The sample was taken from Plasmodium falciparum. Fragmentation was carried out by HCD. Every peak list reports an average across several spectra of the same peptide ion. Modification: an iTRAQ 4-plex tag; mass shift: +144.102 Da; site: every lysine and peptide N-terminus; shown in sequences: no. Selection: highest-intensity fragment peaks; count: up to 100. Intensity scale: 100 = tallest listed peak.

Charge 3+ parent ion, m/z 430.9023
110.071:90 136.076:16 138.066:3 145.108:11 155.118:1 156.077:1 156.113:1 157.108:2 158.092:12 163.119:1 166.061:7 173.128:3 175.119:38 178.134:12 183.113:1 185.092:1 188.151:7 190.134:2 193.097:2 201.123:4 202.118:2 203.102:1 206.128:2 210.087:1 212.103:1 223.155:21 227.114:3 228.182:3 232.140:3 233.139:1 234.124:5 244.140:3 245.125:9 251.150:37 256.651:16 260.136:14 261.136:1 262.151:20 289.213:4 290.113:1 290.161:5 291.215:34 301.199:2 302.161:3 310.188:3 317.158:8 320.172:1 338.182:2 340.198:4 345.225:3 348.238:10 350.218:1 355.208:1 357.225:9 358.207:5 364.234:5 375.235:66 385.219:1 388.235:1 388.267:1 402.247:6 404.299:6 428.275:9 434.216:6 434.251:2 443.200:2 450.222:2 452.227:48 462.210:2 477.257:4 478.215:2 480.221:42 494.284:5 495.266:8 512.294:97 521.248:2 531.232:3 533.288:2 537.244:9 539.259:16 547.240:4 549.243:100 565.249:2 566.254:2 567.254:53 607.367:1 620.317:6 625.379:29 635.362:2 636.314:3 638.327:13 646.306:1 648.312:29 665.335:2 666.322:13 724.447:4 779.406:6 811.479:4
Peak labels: [(175.119, "y1"), (262.151, "y2"), (375.235, "y3"), (512.294, "y4"), (256.651, "y4(2+)"), (625.379, "y5"), (724.447, "y6"), (811.479, "y7"), (260.136, "b1"), (317.158, "b2"), (480.221, "b3"), (567.254, "b4"), (666.322, "b5"), (779.406, "b6"), (157.108, "y1-H2O"), (158.092, "y1-NH3"), (244.140, "y2-H2O"), (245.125, "y2-NH3"), (357.225, "y3-H2O"), (358.207, "y3-NH3"), (494.284, "y4-H2O"), (495.266, "y4-NH3"), (607.367, "y5-H2O"), (462.210, "b3-H2O"), (549.243, "b4-H2O"), (648.312, "b5-H2O"), (232.140, "a1"), (452.227, "a3"), (539.259, "a4"), (638.327, "a5"), (173.128, "int LS-CO"), (183.113, "int LS-H2O"), (201.123, "int LS"), (223.155, "int IH-CO"), (251.150, "int IH"), (320.172, "int HLS-H2O"), (338.182, "int HLS"), (350.218, "int VIH"), (364.234, "int IHL"), (110.071, "immonium H"), (136.076, "immonium Y"), (145.108, "whole tag"), (261.136, "b1 isotope")]
Rank 1: DGYSVIHLSR, confident, 99%
Calculated mass: 1289.6850 Da | Backbone bonds with an ion: 9 of 9 | Order taken from the database: none